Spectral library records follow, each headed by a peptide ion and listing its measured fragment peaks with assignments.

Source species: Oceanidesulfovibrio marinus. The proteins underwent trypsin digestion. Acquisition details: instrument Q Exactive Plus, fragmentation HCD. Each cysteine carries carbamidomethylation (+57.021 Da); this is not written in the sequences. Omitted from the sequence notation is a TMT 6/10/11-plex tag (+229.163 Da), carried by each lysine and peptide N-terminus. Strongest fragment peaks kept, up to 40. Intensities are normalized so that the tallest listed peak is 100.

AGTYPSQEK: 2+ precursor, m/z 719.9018
(175.156,14),
(179.969,12),
(179.979,9),
(180.095,6),
(180.104,6),
(188.160,7),
(220.500,21),
(220.512,22),
(230.170,100) (intact tag),
(248.180,11),
(273.212,16) (a1),
(301.206,51) (b1),
(358.227,20) (b2),
(376.275,56) (y1),
(431.280,12) (a3),
(459.276,43) (b3),
(490.171,7),
(493.055,9),
(505.317,19) (y2),
(578.315,6),
(594.344,29) (a4),
(604.329,8) (b4-H2O),
(622.339,63) (b4),
(633.373,11) (y3),
(660.339,6),
(662.054,6),
(697.889,14),
(710.895,39) (precursor-H2O++),
(711.886,10),
(817.460,100) (y5),
(934.482,10) (b7),
(980.524,22) (y6),
(1063.525,15) (b8),
(1081.550,12),
(1138.592,28) (y8),
(1209.627,18),
(1264.650,6),
(1280.664,19),
(1281.670,86),
(1284.673,17)
Conf.: almost certain, 99%

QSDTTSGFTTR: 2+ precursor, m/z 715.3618
(112.087,12) (imm. R-NH3),
(120.080,33) (imm. F),
(144.076,11),
(158.092,10) (y1-NH3),
(175.118,83) (y1),
(176.159,10),
(178.834,16),
(178.843,12),
(178.960,11),
(203.102,9) (int(TT)),
(221.130,32),
(221.144,23),
(230.169,84) (intact tag),
(259.139,27) (y2-NH3),
(276.165,11) (y2),
(293.183,12),
(306.158,10),
(330.232,25) (a1),
(358.227,61) (b1),
(360.186,18) (y3-NH3),
(444.715,12),
(445.259,15) (b2),
(560.285,100) (b3),
(662.320,15),
(683.818,17),
(684.840,12),
(693.345,74),
(706.352,53) (precursor-H2O++),
(762.381,11) (b5),
(849.414,11) (b6),
(870.427,85) (y8),
(906.433,28) (b7),
(985.456,10) (y9),
(1053.497,30) (b8),
(1072.485,42) (y10),
(1154.550,11) (b9),
(1200.545,12),
(1271.584,40),
(1272.585,71),
(1275.588,39)
Conf.: almost certain, 99%

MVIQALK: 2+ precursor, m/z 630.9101
(120.081,23),
(169.133,12),
(175.119,12),
(230.170,100) (intact tag),
(333.215,13) (a1),
(361.210,49) (b1),
(376.275,71) (y1),
(388.186,13),
(398.141,14),
(432.283,10) (a2),
(442.322,21),
(460.278,47) (b2),
(473.330,11),
(489.359,24) (y2),
(490.319,25),
(497.282,14),
(560.396,24) (y3),
(573.362,25) (b3),
(575.341,16),
(587.333,9),
(604.361,44),
(610.448,13),
(621.356,9),
(623.252,21),
(635.333,10),
(638.442,32),
(674.411,14),
(688.454,23) (y4),
(693.403,25),
(701.421,18) (b4),
(703.429,18),
(734.401,11),
(772.458,15) (b5),
(801.539,26) (y5),
(860.473,32),
(885.542,9) (b6),
(900.607,20) (y6),
(1033.591,11),
(1102.686,15),
(1103.685,25)
Conf.: almost certain, 99%

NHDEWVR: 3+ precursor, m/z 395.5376
(110.072,95) (imm. H),
(112.087,13) (imm. R-NH3),
(149.023,20),
(158.092,19) (y1-NH3),
(159.091,26) (imm. W),
(175.119,88) (y1),
(187.144,15),
(197.128,12),
(218.629,18),
(220.256,11),
(221.961,24),
(227.142,100),
(230.170,30) (intact tag),
(232.626,24) (b2-NH3++),
(241.140,47) (b2++),
(255.007,20),
(262.660,30),
(264.992,24),
(267.081,20),
(274.187,28) (y2),
(278.023,22),
(283.003,15),
(290.139,15) (b3-NH3++),
(298.653,62) (b3++),
(311.070,36),
(316.218,13) (a1),
(344.213,75) (b1),
(363.174,19) (b4++),
(376.275,29),
(383.859,14),
(389.863,13) (precursor-NH3+++),
(460.266,47) (y3),
(481.272,17) (b2),
(504.333,18),
(571.299,12) (y4-H2O),
(575.372,24),
(589.309,37) (y4),
(615.374,11),
(631.357,12),
(704.336,29) (y5)
Conf.: almost certain, 99%